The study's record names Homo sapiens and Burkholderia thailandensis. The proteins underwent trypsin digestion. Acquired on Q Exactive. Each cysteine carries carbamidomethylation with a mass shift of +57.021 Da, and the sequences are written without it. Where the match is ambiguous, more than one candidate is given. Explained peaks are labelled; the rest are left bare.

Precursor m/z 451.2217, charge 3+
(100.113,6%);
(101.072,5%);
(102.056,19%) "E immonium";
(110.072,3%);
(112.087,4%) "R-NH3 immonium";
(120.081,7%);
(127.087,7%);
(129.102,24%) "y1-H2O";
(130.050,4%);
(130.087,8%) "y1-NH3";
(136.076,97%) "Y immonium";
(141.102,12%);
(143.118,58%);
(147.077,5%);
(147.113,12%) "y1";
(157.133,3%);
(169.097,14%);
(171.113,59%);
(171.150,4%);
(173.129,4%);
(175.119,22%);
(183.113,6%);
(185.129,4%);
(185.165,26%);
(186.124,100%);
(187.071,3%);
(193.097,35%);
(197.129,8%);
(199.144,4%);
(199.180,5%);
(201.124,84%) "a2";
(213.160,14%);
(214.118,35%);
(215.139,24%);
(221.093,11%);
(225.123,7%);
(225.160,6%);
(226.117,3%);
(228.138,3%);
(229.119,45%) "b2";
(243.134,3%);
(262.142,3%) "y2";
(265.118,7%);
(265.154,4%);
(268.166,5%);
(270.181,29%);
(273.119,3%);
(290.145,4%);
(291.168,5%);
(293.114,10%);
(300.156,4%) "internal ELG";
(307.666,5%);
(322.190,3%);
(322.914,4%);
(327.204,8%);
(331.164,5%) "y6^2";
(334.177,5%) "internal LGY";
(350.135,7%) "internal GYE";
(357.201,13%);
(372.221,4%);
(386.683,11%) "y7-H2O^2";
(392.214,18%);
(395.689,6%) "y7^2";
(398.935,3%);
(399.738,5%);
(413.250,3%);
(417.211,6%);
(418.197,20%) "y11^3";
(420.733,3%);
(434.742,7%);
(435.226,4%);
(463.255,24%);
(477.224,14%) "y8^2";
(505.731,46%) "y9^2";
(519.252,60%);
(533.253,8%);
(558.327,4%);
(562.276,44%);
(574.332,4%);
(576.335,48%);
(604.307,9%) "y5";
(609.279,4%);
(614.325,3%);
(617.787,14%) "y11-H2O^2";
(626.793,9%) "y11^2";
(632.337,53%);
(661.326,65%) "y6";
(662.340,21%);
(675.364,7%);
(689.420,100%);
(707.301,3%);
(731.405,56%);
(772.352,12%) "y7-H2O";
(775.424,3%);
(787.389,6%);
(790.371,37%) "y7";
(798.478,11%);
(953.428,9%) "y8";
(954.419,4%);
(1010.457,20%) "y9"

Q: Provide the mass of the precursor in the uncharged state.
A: 1350.643 Da, calculated as (m/z − 1.00728) × 3.

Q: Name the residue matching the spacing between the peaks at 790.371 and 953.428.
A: The spacing comes out at 163.057. That corresponds to tyrosine (Y), residue mass 163.063.

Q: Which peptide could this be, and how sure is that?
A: VELGYEGADRDK, probability 99%